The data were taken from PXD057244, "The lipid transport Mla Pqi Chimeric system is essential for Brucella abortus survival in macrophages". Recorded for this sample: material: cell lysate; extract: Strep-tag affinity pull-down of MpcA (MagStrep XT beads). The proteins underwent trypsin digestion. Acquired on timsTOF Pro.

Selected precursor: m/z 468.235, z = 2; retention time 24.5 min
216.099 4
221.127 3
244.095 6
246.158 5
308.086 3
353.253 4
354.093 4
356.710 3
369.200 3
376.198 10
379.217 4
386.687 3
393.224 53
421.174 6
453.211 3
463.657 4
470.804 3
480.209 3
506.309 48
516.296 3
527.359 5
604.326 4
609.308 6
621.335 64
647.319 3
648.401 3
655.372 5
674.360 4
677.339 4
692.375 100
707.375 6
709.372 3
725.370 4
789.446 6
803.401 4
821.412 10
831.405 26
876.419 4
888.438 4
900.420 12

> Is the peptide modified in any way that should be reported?
The answer is no.

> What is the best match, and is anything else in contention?
NEADIFAR
How sure: confident

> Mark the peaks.
246.158 y2 | 393.224 y3 | 506.309 y4 | 621.335 y5 | 692.375 y6 | 821.412 y7 | 244.095 b2 | 376.198 y3-NH3 | 674.360 y6-H2O | 803.401 y7-H2O | 216.099 a2

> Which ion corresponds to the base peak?
The peak at m/z 692.375 is assigned to y6, which represents the last 6 residues (ADIFAR), charge 1+.

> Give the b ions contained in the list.
b2.

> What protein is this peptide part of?
Xylulose kinase (xylB, Q57EI3), residues 139 to 146.

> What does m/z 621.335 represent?
That's y5 at m/z 621.335, in other words the last 5 residues (DIFAR), charge 1+.